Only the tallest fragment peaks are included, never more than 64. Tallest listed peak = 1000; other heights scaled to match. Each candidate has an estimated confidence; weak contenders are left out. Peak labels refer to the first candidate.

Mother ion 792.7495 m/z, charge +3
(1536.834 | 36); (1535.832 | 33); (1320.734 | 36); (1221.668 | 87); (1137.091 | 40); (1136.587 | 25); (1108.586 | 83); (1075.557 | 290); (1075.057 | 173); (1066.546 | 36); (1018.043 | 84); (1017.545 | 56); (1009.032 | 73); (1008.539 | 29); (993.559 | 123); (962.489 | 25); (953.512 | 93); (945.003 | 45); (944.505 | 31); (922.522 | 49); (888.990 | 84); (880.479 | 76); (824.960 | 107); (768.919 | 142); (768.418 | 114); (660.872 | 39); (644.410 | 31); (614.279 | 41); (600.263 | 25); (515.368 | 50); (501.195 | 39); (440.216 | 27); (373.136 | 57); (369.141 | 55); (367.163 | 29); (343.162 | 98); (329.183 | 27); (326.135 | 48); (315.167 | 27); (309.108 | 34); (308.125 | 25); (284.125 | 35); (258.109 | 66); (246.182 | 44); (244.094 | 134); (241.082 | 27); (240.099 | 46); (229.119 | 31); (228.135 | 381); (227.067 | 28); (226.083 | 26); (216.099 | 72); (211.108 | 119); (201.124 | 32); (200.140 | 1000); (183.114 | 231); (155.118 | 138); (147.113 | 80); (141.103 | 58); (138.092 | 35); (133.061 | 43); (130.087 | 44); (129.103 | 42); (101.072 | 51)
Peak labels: 147.11 y(1), 246.18 y(2), 515.37 y(4), 644.41 y(5), 922.52 y(7), 993.56 y(8), 1108.59 y(9), 1221.67 y(10), 1320.73 y(11), 660.87 y(11)^2, 1535.83 y(13), 768.42 y(13)^2, 824.96 y(14)^2, 888.99 y(15)^2, 953.51 y(16)^2, 1017.55 y(17)^2, 1075.06 y(18)^2, 228.14 b(2), 343.16 b(3), 600.26 b(5), 129.10 y(1)-H2O, 130.09 y(1)-NH3, 880.48 y(15)-NH3^2, 944.51 y(16)-H2O^2, 945.00 y(16)-NH3^2, 1008.54 y(17)-H2O^2, 1009.03 y(17)-NH3^2, 1066.55 y(18)-NH3^2, 211.11 b(2)-NH3, 326.14 b(3)-NH3, 200.14 a(2), 315.17 a(3), 183.11 internal LS-H2O, 201.12 internal LS, 216.10 internal SQ, 229.12 internal LD, 240.10 internal QE-H2O, 244.09 internal DQ, 258.11 internal QE, 329.18 internal QLS, 373.14 internal DQE, 501.20 internal DQEQ, 101.07 immonium Q, 768.92 y(13)^2 13C, 1018.04 y(17)^2 13C, 1075.56 y(18)^2 13C, 1536.83 y(13) 13C
Peptide candidates:
  NLDQEQLSQVLDAMFERIVK - almost certain
Mods: none | Chemical formula: C103H170N28O34S | Monoisotopic mass: 2375.2155 Da | Share of listed intensity explained: 87% | Bonds covered: 15 of 19 | Protein match: cAMP-dependent protein kinase type II-alpha regulatory subunit (PRKAR2A, P13861) | Observed mass: 2375.227 Da

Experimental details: Species: Homo sapiens. Proteolysis: trypsin. Peptide fragmentation: HCD.